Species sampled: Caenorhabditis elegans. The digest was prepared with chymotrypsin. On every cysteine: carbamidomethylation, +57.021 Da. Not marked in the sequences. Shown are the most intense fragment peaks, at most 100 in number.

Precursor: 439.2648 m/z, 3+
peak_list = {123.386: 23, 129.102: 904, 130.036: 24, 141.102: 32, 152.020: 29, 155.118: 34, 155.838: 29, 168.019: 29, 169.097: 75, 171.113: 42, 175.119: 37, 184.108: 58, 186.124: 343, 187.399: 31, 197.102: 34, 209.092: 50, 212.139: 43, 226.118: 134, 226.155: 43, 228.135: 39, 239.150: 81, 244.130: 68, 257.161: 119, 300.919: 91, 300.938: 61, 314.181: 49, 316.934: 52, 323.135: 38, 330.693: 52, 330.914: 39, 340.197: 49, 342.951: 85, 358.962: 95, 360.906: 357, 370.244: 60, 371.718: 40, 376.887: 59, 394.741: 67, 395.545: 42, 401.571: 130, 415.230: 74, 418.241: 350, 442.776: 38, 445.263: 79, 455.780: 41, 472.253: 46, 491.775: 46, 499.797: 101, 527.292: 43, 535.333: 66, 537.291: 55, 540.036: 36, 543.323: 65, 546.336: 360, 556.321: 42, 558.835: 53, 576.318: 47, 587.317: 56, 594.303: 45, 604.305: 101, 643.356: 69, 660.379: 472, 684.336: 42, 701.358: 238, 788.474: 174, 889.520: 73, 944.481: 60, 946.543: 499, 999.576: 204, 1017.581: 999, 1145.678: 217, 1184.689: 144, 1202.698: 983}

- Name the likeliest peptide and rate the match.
  IGKAGTKNKGRVS
P(correct): 99%

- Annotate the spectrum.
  [(418.241, "y4"), (546.336, "y5"), (660.379, "y6"), (330.693, "y6++"), (788.474, "y7"), (394.741, "y7++"), (889.520, "y8"), (445.263, "y8++"), (946.543, "y9"), (1017.581, "y10"), (1145.678, "y11"), (1202.698, "y12"), (401.571, "y12+++"), (171.113, "b2"), (370.244, "b4"), (643.356, "y6-NH3"), (999.576, "y10-H2O"), (1184.689, "y12-H2O"), (141.102, "b3-H2O++"), (186.124, "internal GK"), (257.161, "internal GKA"), (314.181, "internal GKAG")]